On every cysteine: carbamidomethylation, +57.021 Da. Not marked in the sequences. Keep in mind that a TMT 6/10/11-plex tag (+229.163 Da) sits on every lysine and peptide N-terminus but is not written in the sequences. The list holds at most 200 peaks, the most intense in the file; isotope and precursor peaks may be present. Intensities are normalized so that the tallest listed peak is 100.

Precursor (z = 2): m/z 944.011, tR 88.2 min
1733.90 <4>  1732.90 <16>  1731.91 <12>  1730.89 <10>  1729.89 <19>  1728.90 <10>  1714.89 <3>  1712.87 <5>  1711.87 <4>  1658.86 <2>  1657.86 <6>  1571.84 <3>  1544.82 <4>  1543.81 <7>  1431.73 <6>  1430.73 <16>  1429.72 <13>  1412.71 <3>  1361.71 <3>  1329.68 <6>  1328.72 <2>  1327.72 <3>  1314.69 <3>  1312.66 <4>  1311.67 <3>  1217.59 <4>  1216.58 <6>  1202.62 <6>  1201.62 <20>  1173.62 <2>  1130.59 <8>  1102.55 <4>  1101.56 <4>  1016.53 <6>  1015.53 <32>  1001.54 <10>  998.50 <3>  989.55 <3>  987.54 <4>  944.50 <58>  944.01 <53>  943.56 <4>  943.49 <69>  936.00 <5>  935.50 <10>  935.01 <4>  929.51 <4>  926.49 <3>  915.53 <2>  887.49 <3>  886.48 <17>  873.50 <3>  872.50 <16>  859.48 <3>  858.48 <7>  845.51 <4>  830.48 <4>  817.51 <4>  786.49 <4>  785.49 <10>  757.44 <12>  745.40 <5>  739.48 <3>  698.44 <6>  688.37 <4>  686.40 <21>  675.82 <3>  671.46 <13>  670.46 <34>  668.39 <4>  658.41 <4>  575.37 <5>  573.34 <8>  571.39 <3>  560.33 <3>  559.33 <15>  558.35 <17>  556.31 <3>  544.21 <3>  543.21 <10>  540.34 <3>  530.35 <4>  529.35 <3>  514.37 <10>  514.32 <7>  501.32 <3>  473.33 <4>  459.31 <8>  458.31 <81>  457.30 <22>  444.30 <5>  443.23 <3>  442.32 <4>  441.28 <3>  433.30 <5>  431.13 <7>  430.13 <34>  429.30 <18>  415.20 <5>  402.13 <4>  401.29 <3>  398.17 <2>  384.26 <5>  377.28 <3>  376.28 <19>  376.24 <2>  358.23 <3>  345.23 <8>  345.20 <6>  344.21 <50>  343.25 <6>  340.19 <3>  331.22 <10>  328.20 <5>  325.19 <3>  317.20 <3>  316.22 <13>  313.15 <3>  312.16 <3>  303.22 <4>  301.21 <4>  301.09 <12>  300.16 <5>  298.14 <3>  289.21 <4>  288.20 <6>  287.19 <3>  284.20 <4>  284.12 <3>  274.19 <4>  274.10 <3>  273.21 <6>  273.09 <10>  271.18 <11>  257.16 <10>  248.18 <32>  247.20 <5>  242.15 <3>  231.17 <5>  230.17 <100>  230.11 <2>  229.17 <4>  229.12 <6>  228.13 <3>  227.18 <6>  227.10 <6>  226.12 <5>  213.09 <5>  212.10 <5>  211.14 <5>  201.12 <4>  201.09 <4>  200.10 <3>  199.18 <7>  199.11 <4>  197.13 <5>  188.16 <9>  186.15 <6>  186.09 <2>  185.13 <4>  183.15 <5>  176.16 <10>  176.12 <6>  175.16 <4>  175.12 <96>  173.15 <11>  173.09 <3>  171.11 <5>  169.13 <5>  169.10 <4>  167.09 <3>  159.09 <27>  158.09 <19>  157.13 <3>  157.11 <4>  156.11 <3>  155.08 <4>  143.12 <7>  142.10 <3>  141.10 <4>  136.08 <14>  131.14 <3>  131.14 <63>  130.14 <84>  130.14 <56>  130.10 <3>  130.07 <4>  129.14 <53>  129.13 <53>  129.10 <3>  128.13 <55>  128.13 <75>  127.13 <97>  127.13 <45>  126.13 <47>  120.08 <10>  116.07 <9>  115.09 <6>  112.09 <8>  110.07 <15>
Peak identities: 175.12 is y(1) | 274.19 is y(2) | 345.23 is y(3) | 458.31 is y(4) | 573.34 is y(5) | 872.50 is y(7) | 1001.54 is y(8) | 1130.59 is y(9) | 1329.68 is y(11) | 1430.73 is y(12) | 1543.81 is y(13) | 344.21 is b(1) | 457.30 is b(2) | 558.35 is b(3) | 686.40 is b(4) | 757.44 is b(5) | 886.48 is b(6) | 1015.53 is b(7) | 1201.62 is b(8) | 1314.69 is b(9) | 1429.72 is b(10) | 157.11 is y(1)-H2O | 158.09 is y(1)-NH3 | 257.16 is y(2)-NH3 | 328.20 is y(3)-NH3 | 441.28 is y(4)-NH3 | 556.31 is y(5)-NH3 | 1311.67 is y(11)-H2O | 1312.66 is y(11)-NH3 | 540.34 is b(3)-H2O | 668.39 is b(4)-H2O | 998.50 is b(7)-NH3 | 316.22 is a(1) | 429.30 is a(2) | 530.35 is a(3) | 658.41 is a(4) | 987.54 is a(7) | 1173.62 is a(8) | 935.01 is precursor-H2O 2+ | 935.50 is precursor-NH3 2+ | 944.01 is precursor 2+ | 143.12 is internal-AV-CO | 157.13 is internal-LA-CO | 171.11 is internal-AV | 173.09 is internal-AE-CO | 185.13 is internal-LA | 200.10 is internal-QA | 201.09 is internal-AE | 201.12 is internal-ID-CO | 212.10 is internal-TQ-H2O | 229.12 is internal-ID | 230.11 is internal-TQ | 284.20 is internal-LAV | 300.16 is internal-DLA | 415.20 is internal-WID | 112.09 is imm. R-NH3 | 159.09 is imm. W | 230.17 is intact tag | 126.13 is reporter ion | 127.13 is reporter ion | 127.13 is reporter ion | 128.13 is reporter ion | 128.13 is reporter ion | 129.13 is reporter ion | 129.14 is reporter ion | 130.14 is reporter ion | 130.14 is reporter ion | 131.14 is reporter ion | 131.14 is reporter ion | 176.12 is y(1) 13C | 231.17 is intact tag 13C | 459.31 is y(4) 13C | 873.50 is y(7) 13C | 887.49 is b(6) 13C | 936.00 is precursor-NH3 2+ 13C | 1016.53 is b(7) 13C | 1202.62 is b(8) 13C | 1431.73 is y(12) 13C | 1544.82 is y(13) 13C
Suggested sequence: NLTQAEEWIDLAVR, high, 99%
Chemical formula: C81[13C]4H136N21[15N]O26
Matched intensity: 64%
Protein match: Nitrilase-like (Synpcc7942_2358, Q31KN1)
Location: 20-33
Measured neutral mass: 1886.007 Da
Order not shown by the fragments: none

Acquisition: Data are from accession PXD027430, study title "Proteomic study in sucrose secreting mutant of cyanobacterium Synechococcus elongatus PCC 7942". The sample was obtained from Synechococcus elongatus PCC 7942 = FACHB-805. The sample: strain: PCC 7942. Protein cleavage by trypsin. The instrument used was Q Exactive HF.